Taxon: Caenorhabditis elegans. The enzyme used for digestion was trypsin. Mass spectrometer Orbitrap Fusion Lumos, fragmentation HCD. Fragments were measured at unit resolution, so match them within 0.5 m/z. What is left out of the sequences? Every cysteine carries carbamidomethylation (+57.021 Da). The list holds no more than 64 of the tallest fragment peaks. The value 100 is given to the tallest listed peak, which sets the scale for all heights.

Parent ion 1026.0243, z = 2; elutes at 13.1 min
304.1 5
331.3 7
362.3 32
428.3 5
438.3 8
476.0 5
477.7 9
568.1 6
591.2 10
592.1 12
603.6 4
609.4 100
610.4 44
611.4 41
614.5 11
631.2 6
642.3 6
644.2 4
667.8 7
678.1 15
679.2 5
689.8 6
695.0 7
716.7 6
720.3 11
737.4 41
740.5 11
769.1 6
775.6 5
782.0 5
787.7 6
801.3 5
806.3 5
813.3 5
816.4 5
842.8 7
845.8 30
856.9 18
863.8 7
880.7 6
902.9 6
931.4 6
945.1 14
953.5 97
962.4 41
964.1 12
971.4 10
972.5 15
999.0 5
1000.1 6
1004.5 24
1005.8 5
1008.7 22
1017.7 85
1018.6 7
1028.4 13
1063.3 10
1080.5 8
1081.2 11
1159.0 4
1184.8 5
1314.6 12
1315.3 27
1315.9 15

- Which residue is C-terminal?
  Lysine (K).

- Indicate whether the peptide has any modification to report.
  No modifications to list.

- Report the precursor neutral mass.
  Neutral mass: 2050.034 Da; formula: (m/z − 1.00728) × 2.

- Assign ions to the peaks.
  y3 +SKK at 362.3, y6 +PYD at 737.4, y13++ at 769.1, b5 at 614.5, b8 +LED at 971.4, b11 +QSK at 1314.6, y6-NH3 at 720.3, b8-H2O or b16++ at 953.5

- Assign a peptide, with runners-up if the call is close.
  TREQVLEDQSKPYDSKK 0.95

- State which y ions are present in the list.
  y3, y6 and y13.